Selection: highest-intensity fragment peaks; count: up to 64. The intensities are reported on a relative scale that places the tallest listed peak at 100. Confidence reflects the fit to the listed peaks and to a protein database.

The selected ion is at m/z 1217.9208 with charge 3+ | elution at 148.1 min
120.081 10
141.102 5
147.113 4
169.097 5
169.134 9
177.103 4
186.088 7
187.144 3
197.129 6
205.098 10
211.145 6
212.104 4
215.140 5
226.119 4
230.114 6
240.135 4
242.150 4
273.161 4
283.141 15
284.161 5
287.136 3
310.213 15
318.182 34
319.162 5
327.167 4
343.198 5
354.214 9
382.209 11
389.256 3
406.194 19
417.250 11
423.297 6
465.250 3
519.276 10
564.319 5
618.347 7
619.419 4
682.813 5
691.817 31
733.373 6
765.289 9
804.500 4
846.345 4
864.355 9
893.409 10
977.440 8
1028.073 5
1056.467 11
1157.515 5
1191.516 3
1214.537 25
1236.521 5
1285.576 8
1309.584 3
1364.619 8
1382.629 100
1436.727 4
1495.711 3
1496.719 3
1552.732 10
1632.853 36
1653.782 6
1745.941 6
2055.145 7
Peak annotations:
- y13, 1382.629
- b3, 318.182
- y13++, 691.817
- y11, 1214.537
- y4, 406.194
- b4, 417.250
- y9, 1056.467
- y8, 893.409
- y15, 1552.732
- b2, 205.098
- y5, 519.276
- immonium F, 120.081
- y13-H2O, 1364.619
- y12, 1285.576
- y6, 618.347
- y16, 1653.782
- LP internal, 211.145
- LT-H2O internal, 197.129
- QT internal, 230.114
- y7, 733.373
- PA-CO internal, 141.102
- PA internal, 169.097
- y3, 319.162
- y13-H2O++, 682.813
- y10, 1157.515
- TLQ internal, 343.198
- b5, 564.319
- LT internal, 215.140
- LQ internal, 242.150
- PAG internal, 226.119
- PAGT internal, 327.167
- QT-H2O internal, 212.104
- a2, 177.103
- y1, 147.113
- a4, 389.256
- b11, 1309.584
- QTG internal, 287.136
- b10-NH3, 1191.516
- y14 M+1, 1496.719
- y14, 1495.711
- LT-CO internal, 187.144
Top candidate: GFIVFNNDDWTFSLTLQTGLPAGTYC[Carbamidomethyl]DVISGDK
P(correct): 99%
Modifications: carbamidomethylation on C26; Formula: C165H243N39O53S; Mass error: +4.6 ppm; Residues whose order the peaks leave open: G1-F2, N6-T11, F12-Q17, G31-D32

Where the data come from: The analysed material came from Homo sapiens. The enzyme used for digestion was trypsin. The spectra were recorded with HCD fragmentation.